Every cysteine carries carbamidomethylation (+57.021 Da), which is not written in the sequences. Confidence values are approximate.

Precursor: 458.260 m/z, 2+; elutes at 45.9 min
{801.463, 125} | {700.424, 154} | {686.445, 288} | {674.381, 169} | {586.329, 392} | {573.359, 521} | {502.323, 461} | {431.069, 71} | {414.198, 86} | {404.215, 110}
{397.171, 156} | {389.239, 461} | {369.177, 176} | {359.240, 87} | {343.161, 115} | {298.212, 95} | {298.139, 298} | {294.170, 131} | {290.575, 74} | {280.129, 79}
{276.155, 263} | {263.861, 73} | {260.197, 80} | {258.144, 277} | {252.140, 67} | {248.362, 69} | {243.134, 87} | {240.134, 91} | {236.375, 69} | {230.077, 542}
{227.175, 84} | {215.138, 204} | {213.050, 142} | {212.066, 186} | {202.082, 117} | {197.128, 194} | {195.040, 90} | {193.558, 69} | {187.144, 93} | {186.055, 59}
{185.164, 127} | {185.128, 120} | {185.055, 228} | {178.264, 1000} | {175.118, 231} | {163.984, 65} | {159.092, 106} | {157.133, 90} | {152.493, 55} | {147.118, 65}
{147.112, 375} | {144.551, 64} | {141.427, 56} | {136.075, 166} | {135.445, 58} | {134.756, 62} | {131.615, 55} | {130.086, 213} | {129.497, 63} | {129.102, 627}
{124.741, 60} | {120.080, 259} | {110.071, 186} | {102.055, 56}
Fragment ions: imm(E) = 102.055 | y1-H2O = 129.102 | y1-NH3 = 130.086 | y1 = 147.112 | a2 = 202.082 | b2-H2O = 212.066 | b2-NH3 = 213.050 | b2 = 230.077 | y2-H2O = 258.144 | y2 = 276.155 | int(LAI) = 298.212 | b3 = 343.161 | y3 = 389.239 | b4-NH3 = 397.171 | b4 = 414.198 | y4 = 502.323 | y5 = 573.359 | y6 = 686.445
Possible peptides:
#1 DNLAILEK, probability 0.99
Modifications: none | Formula: C40H70N10O14 | Matched intensity: 44% | Cleavages seen: 6 of 7 | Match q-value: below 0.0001 | Source protein: Calcium binding protein 39 like (CAB39L, A0A8I5N962) | Precursor neutral mass: 914.505 Da | Order not fixed by the main ion series: D1-N2

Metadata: Sample conditions: organism: Papio (baboon). Proteins were subjected to digestion with trypsin. The fragmentation method was HCD, and the measurements were made on Orbitrap Fusion Lumos.